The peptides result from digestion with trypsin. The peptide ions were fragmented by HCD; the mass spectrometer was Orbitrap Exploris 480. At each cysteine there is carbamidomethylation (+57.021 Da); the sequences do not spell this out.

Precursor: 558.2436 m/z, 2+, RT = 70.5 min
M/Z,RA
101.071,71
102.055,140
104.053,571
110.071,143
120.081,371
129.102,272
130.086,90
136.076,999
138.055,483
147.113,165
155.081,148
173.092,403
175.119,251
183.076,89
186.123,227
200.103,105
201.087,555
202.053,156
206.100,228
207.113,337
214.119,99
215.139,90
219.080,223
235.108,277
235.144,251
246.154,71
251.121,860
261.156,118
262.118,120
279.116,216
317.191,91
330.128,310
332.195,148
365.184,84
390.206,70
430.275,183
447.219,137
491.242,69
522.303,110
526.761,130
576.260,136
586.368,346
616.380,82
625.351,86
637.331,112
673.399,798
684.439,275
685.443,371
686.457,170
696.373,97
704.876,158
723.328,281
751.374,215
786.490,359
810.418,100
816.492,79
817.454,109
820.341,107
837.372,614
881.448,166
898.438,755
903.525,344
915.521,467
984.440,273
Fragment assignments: 251.12 a2, 837.37 y7, 104.05 imm M, 120.08 imm F, 723.33 y6, 984.44 y8, 129.10 y1-H2O, 279.12 b2, 147.11 y1, 332.20 y3, 102.06 imm E, 447.22 y4, 576.26 y5, 261.16 y2, 820.34 y7-NH3, 130.09 y1-NH3
Candidate sequences:
1. MFNFEDANK, near certain
Modifications: none
Monoisotopic mass: 1114.4753 Da
Bond coverage: 8 of 8
Order not shown by the fragments: none
Probable second peptide in the scan: AEELSGVLAAR, 2+, precursor 558.31. Ions: 175.12 y1, 201.09 b2, 246.15 y2, 317.19 y3, 330.13 b3, 430.28 y4, 586.37 y6, 673.40 y7, 915.52 y9